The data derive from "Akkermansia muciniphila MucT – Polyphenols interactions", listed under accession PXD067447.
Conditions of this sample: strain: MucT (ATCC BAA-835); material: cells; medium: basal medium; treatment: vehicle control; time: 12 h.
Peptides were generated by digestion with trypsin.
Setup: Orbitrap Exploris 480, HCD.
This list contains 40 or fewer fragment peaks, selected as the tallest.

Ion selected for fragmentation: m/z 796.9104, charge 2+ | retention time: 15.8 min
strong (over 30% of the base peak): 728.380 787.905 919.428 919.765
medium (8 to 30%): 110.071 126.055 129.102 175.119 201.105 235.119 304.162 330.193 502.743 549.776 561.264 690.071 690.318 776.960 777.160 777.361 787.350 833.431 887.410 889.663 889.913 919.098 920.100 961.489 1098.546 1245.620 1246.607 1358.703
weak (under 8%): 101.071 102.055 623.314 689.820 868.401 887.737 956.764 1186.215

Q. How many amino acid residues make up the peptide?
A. The peptide has 13 residues.

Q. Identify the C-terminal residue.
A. Arginine [R].

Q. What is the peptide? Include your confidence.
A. HPLFHQMTAVQQR - 99%

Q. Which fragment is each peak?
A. y1 +R (175.119); y7 (833.431); y8 +Q (961.489); y9 +H (1098.546); y9 2+ (549.776); y10 +F (1245.620); y10 2+ (623.314); y11 +L (1358.703); y12 2+ +P (728.380); b2 +HP (235.119); b3-H2O (330.193); precursor-H2O 2+ (787.905); imm(Q) (101.071); imm(H) (110.071)

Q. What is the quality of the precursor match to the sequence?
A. Calculated m/z: 796.9094; error: +1.3 ppm.

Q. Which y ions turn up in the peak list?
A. y1, y7, y8, y9, y10, y11 and y12.